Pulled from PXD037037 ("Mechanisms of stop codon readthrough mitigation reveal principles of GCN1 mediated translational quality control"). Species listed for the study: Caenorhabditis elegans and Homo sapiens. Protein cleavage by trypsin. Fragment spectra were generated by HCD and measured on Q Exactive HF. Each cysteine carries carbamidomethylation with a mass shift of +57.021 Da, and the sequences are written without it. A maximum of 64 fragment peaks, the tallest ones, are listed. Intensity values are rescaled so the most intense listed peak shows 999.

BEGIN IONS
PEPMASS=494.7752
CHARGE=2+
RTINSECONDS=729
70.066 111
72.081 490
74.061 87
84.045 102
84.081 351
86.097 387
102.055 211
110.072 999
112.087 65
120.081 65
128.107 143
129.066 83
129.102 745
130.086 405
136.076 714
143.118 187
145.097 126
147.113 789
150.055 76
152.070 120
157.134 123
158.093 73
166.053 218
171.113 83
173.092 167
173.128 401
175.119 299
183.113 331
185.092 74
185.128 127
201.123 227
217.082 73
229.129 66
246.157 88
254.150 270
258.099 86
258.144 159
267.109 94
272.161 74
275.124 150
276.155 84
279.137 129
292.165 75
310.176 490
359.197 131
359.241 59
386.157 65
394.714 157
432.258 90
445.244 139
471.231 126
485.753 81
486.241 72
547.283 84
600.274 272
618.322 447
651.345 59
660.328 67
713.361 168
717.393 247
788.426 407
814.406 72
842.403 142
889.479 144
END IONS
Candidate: VTAVADREK
P(correct): 0.99
Close rivals: none
Monoisotopic mass: 987.5349 Da | Precursor mass error: +0.9 ppm | Share of listed intensity explained: 50% | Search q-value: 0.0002 | Source protein: Integrin alpha pat-2 (pat-2, P34446) | Protein positions: 658-666 | Taxon: Caenorhabditis elegans | Observed mass: 987.536 Da | Order taken from the database: none
Marked peaks: 147.113 (y1); 276.155 (y2); 432.258 (y3); 547.283 (y4); 618.322 (y5); 717.393 (y6); 359.197 (y6++); 788.426 (y7); 394.714 (y7++); 889.479 (y8); 445.244 (y8++); 201.123 (b2); 272.161 (b3); 129.102 (y1-H2O); 130.086 (y1-NH3); 258.144 (y2-H2O); 183.113 (b2-H2O); 254.150 (b3-H2O); 173.128 (a2); 72.081 (imm. V); 74.061 (imm. T); 84.045 (imm. E-H2O); 84.081 (imm. K-NH3); 102.055 (imm. E); 112.087 (imm. R-NH3)